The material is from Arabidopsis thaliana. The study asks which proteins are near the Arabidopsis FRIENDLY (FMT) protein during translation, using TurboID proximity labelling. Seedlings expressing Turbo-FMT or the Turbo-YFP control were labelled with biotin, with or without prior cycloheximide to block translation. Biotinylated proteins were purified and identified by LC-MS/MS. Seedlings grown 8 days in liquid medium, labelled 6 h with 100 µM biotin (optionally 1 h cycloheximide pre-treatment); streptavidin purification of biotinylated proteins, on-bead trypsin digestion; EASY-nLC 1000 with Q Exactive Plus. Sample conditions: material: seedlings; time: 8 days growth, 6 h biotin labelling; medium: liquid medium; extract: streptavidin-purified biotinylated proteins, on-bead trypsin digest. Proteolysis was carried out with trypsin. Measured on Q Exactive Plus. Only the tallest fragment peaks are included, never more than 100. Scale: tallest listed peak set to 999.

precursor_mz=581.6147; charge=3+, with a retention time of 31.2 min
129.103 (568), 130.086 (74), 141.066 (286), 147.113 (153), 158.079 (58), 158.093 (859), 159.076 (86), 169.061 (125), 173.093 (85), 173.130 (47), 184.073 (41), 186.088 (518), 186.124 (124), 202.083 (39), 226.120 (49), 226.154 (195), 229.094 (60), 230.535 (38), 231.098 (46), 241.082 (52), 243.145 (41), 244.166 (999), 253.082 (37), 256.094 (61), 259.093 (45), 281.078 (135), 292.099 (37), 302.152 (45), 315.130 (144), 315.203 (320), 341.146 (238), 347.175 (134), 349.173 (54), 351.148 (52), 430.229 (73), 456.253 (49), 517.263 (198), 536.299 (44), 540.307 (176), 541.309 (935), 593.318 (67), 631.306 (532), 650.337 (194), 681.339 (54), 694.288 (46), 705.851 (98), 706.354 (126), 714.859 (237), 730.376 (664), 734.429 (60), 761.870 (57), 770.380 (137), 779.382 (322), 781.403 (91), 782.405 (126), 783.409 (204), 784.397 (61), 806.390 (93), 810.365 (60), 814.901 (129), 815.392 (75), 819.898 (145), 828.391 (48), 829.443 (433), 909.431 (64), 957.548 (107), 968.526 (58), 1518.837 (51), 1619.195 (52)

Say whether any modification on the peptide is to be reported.
No reportable modification.

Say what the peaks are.
ion	m/z
y1 +K	147.113
y2 +P	244.166
y3 +A	315.203
y4 +D	430.229
y5 +S	517.263
y6 +N	631.306
y7 +V	730.376
y8 +V	829.443
y10++ +NK	536.299
y11++ +N	593.318
y12++ +N	650.337
y13++ +E	714.859
y14++ +E	779.382
y15++ +A	814.901
b2 +NA	186.088
b3 +E	315.130
y1-H2O	129.103
y1-NH3	130.086
y2-H2O	226.154
y13-H2O++	705.851
y14-H2O++	770.380
y15-NH3++	806.390
b2-NH3	169.061
a2	158.093
int NS-H2O	184.073
int NS	202.083
int NN	229.094
int EE-CO	231.098
int EE-H2O	241.082
int NK	243.145
int EE	259.093
y13-H2O++ M+1	706.354

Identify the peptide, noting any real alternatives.
NAEENNNKVVNSDAPK
Assignment confidence: 99%
Not ruled out: -

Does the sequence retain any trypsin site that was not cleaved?
The number of missed sites is 1: after K8.

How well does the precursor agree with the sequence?
theoretical_mz=581.6150; error=-0.5 ppm.

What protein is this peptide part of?
Proton pump-interactor 1 (PPI1, O23144), residues 49 to 64 (shared; other genes: 4).

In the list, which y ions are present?
y1, y2, y3, y4, y5, y6, y7, y8, y10, y11, y12, y13, y14 and y15.